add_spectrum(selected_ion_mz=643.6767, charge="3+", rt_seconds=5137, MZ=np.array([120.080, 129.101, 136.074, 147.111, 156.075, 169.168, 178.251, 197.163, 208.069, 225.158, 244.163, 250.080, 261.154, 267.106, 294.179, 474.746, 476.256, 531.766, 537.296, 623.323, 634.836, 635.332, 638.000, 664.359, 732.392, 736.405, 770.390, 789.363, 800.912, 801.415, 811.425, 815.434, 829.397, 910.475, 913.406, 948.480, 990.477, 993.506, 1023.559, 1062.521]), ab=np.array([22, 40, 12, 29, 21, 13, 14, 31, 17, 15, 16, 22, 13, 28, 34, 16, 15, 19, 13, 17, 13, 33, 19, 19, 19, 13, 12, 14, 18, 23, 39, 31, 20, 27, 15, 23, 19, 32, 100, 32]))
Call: EAKPFLEEGISSHLIMK (prob. 60%)
Measured neutral mass: 1928.008 Da
Labelled peaks: y1 (147.111), y14^2 (800.912), b7 (815.434), y1-18 (129.101), precursor-17^3 (638.000), immonium F (120.080), y14^2 isotope (801.415)

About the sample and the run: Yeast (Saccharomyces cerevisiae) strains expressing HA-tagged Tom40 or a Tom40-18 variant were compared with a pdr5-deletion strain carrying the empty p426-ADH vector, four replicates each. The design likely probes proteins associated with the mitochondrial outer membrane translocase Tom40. The sample: organism: Saccharomyces cerevisiae. Digestion of the proteins employed trypsin. Tandem mass spectra were obtained by HCD.